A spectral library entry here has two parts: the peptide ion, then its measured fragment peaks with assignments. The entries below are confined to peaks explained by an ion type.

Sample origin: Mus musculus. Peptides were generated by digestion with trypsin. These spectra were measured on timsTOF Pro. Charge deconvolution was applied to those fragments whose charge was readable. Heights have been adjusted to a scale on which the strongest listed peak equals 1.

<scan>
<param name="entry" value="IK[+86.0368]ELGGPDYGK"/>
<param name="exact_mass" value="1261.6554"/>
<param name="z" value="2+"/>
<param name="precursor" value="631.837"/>
<mz>1262.665 935.449 693.319 575.291 806.404 457.269 636.297 579.276 328.222 570.354 917.429</mz>
<height>1.00 0.12 0.07 0.04 0.03 0.03 0.02 0.02 0.02 0.02 0.01</height>
<ann>"precursor" "y_9" "y_7" "y_10++" "y_8" "b_3" "y_6" "y_5" "b_2" "b_4" "y_9-H2O"</ann>
</scan>
Match confidence: 0.90

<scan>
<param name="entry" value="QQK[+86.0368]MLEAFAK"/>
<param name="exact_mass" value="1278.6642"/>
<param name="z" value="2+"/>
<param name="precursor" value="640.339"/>
<mz>1279.670 809.420 678.381 454.229 1023.553 897.454 585.267 240.096 1044.516 436.251 602.294 471.255 827.394 419.190 584.292 661.365 915.446 218.147 239.117</mz>
<height>1.00 1.00 0.69 0.52 0.44 0.22 0.14 0.14 0.14 0.13 0.08 0.06 0.06 0.05 0.05 0.05 0.05 0.03 0.03</height>
<ann>"precursor" "y_7" "y_6" "b_3-NH3" "y_8" "b_7-H2O" "b_4-NH3" "b_2-NH3" "b_8-H2O" "y_4" "b_4" "b_3" "b_6-NH3" "EAFA internal" "b_4-H2O" "y_6-NH3" "b_7" "y_2" "b_2-H2O"</ann>
</scan>
Match confidence: 0.90

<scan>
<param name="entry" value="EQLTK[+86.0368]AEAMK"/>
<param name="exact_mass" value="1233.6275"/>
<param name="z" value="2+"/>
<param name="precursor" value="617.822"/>
<mz>977.532 1234.637 864.449 549.271 763.406 478.236 454.227 608.816 349.187 480.764 480.272 371.185 278.154 959.507 686.359 846.440 1088.579 1070.503</mz>
<height>1.00 0.91 0.76 0.69 0.29 0.25 0.13 0.11 0.10 0.08 0.08 0.07 0.05 0.05 0.04 0.04 0.03 0.03</height>
<ann>"y_8" "precursor" "y_7" "y_5" "y_6" "y_4" "b_4-H2O" "precursor-H2O++" "y_3" "y_8-NH3++" "y_8-H2O++" "b_3" "y_2" "y_8-H2O" "b_5" "y_7-H2O" "y_9-NH3" "b_9-H2O"</ann>
</scan>
Match confidence: 0.90